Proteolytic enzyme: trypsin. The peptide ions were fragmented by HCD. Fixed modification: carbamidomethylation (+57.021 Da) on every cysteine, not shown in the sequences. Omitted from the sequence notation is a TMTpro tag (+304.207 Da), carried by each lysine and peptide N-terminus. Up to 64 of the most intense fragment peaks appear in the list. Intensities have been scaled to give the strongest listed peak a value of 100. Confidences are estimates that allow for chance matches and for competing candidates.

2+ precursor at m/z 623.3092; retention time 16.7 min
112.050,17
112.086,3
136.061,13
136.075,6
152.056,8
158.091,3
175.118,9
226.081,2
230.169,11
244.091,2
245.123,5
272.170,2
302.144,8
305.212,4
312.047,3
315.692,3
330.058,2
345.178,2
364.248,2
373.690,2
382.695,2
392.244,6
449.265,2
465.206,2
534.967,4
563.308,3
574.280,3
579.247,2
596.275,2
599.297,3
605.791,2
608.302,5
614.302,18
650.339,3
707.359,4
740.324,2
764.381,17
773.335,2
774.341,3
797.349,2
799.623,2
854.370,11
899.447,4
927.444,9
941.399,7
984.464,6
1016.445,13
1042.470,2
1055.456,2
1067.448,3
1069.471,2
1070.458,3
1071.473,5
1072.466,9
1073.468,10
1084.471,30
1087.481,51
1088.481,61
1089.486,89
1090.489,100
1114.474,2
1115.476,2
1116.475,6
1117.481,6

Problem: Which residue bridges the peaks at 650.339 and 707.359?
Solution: Gap: 57.020 | Match: glycine (G) | Residue mass: 57.021

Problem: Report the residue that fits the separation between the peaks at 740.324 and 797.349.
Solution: Difference 57.025, in line with glycine (G) (residue mass 57.021).

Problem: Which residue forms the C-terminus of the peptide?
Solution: Arginine, symbol R.

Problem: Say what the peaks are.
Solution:
  175.118 y1 +R
  596.275 y6
  740.324 y8 +GS
  797.349 y9 +G
  854.370 y10 +G
  392.244 b1 +S
  449.265 b2 +G
  563.308 b4 +GG
  650.339 b5 +S
  707.359 b6 +G
  764.381 b7 +G
  927.444 b8 +Y
  984.464 b9 +G
  158.091 y1-NH3
  245.123 y2-NH3
  302.144 y3-NH3
  465.206 y4-NH3
  579.247 y6-NH3
  364.248 a1
  899.447 a8
  614.302 parent-H2O²⁺
  112.086 immonium R-NH3
  136.075 immonium Y
  305.212 whole tag

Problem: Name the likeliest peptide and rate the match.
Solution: SGGGSGGYGSR
How sure: 99%

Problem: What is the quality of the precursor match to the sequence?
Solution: The calculated m/z equals 623.3108; accordingly, the error equals -2.5 ppm.

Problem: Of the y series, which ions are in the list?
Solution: y1, y6, y8, y9 and y10.